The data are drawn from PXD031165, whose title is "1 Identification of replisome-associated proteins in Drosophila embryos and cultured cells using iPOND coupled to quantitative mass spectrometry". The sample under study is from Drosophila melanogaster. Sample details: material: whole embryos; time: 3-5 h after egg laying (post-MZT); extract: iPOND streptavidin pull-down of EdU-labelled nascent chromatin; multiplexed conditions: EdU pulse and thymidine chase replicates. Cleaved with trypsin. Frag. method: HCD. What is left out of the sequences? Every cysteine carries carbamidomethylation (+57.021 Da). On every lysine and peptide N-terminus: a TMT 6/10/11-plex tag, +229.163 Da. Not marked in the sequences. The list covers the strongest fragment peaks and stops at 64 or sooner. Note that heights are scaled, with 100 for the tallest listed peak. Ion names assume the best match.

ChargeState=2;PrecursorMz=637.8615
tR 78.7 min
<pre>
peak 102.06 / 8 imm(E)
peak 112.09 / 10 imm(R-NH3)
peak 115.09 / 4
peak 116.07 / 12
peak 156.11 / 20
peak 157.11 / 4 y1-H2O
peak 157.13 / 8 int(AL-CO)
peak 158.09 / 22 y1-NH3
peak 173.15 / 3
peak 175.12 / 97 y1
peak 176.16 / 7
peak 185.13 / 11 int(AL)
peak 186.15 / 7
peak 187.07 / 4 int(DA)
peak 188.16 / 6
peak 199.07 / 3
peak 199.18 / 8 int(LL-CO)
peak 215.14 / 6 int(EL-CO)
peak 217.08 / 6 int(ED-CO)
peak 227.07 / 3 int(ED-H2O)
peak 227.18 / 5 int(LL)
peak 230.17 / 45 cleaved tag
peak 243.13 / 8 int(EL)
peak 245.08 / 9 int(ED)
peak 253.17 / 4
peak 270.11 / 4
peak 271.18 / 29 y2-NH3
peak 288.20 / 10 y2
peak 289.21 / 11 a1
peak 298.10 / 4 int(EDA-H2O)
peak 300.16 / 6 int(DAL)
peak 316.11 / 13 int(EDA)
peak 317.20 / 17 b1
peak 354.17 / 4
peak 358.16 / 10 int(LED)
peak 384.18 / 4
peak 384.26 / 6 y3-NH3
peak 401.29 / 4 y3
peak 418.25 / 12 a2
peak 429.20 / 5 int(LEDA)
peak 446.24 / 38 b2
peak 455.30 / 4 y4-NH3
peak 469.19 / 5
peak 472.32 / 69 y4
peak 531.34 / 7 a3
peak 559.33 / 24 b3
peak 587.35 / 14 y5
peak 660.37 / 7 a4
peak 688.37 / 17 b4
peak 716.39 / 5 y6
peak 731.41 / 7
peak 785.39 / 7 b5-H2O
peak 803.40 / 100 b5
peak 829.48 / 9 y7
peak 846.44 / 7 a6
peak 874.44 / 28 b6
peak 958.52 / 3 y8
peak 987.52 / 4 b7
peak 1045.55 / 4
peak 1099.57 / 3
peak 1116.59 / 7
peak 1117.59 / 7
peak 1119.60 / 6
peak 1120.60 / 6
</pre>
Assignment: SELEDALLR - near certain, 99%
PTMs: only the fixed ones
Calculated monoisotopic mass: 1273.7081 Da
Cleavages seen: 8 of 8
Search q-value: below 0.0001
Protein match: Chromosome transmission fidelity 4 (Ctf4, Q494K2)
Residues: 678-686
Protein's organism: Drosophila melanogaster
Measured neutral mass: 1273.708 Da
Residues the ladder does not order: none